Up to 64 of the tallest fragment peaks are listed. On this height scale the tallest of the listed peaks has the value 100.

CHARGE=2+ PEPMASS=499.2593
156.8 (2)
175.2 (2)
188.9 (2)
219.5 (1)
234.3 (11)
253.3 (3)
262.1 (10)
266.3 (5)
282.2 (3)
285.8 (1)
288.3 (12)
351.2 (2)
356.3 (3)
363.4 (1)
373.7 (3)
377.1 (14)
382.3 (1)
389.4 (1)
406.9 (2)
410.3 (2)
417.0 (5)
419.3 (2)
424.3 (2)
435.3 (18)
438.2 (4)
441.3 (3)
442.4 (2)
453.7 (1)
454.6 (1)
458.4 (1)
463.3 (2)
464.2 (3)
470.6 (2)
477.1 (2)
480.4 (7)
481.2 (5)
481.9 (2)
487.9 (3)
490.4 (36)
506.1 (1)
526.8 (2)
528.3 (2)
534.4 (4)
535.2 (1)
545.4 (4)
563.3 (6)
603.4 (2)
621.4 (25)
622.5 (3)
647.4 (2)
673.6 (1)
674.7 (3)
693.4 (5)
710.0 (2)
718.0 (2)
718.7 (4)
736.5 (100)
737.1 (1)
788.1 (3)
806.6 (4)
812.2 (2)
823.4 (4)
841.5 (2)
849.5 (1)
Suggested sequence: [+57.0215]-GFDSVFLR
Reliability: 0.70
Fragment assignments:
175.2 → y_1 +R
288.3 → y_2 +L
435.3 → y_3 +F
534.4 → y_4 +V
621.4 → y_5 +S
736.5 → y_6 +D
262.1 → b_2 +[+57.0215]-GF
377.1 → b_3 +D
464.2 → b_4 +S
563.3 → b_5 +V
823.4 → b_7 +FL
603.4 → y_5-H2O
234.3 → a_2
490.4 → p-H2O++
535.2 → y_4 M+1
622.5 → y_5 M+1

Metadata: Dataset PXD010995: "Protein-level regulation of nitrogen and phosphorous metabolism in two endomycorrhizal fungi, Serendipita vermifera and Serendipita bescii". Species of origin: Serendipita vermifera MAFF 305830. Proteins were proteolysed with trypsin. Fragments were measured at unit resolution, so match them within 0.5 m/z.